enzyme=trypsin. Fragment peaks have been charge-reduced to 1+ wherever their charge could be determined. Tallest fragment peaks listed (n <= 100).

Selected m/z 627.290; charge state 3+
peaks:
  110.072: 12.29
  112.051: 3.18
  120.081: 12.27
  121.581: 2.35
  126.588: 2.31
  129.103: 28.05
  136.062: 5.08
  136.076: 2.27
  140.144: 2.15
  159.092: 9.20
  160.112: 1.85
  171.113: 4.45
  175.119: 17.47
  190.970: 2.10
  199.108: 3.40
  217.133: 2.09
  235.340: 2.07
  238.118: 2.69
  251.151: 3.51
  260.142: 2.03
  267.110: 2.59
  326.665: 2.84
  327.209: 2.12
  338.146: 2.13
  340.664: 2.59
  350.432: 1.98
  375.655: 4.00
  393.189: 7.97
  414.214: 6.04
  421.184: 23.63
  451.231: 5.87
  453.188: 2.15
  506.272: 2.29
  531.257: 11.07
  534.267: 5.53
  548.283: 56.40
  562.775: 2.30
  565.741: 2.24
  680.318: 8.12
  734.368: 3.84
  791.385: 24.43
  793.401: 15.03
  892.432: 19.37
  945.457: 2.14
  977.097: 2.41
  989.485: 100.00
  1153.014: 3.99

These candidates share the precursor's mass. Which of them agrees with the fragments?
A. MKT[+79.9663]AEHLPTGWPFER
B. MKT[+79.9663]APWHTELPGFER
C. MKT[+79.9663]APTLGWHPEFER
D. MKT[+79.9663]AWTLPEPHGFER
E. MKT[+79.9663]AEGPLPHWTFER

Answer: A
For the b and y ions, the match counts are 8 for A, 3 for B, 3 for C, 3 for D and 3 for E.

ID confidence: 0.99
Peak identities: immonium H at 110.07 | immonium F at 120.08 | immonium W at 159.09 | int PT-CO at 171.11 | y1 at 175.12 | int PT at 199.11 | int HL at 251.15 | b2 at 260.14 | int EH at 267.11 | int AEH at 338.15 | b6-H3PO4²⁺ at 340.66 | b4-H3PO4 at 414.21 | y3 at 451.23 | y4-NH3 at 531.26 | y4 at 548.28 | b6-H3PO4 at 680.32 | y5 at 734.37 | y6 at 791.39 | b7-H3PO4 at 793.40 | y7 at 892.43 | y8 at 989.49